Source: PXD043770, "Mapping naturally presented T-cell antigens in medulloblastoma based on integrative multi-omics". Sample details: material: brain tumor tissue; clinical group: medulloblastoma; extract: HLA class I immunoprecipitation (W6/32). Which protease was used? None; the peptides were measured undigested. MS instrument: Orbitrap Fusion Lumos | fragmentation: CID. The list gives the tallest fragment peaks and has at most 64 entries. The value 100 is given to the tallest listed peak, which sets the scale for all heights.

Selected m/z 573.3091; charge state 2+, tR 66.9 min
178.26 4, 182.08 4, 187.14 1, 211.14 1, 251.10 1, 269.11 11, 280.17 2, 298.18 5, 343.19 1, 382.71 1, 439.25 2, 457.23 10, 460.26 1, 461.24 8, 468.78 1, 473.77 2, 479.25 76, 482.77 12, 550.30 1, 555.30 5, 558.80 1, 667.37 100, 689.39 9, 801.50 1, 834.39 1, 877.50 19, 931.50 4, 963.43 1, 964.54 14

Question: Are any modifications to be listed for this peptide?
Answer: The answer is no.

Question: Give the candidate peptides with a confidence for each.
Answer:
- RWNPLPLSY | 0.99

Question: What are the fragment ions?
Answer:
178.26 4 ?, 182.08 4 y(1), 187.14 1 ?, 211.14 1 internal-PL, 251.10 1 y(2)-H2O, 269.11 11 y(2), 280.17 2 internal-PLS-H2O, 298.18 5 internal-PLS, 343.19 1 b(2), 382.71 1 b(6)(2+), 439.25 2 b(7)(2+), 457.23 10 b(3), 460.26 1 ?, 461.24 8 y(4)-H2O, 468.78 1 ?, 473.77 2 b(8)-H2O(2+), 479.25 76 y(4), 482.77 12 b(8)(2+), 550.30 1 ?, 555.30 5 ?, 558.80 1 ?, 667.37 100 b(5), 689.39 9 y(6), 801.50 1 ?, 834.39 1 ?, 877.50 19 b(7), 931.50 4 ?, 963.43 1 ?, 964.54 14 b(8)

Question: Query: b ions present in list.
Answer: b2, b3, b5, b6, b7 and b8.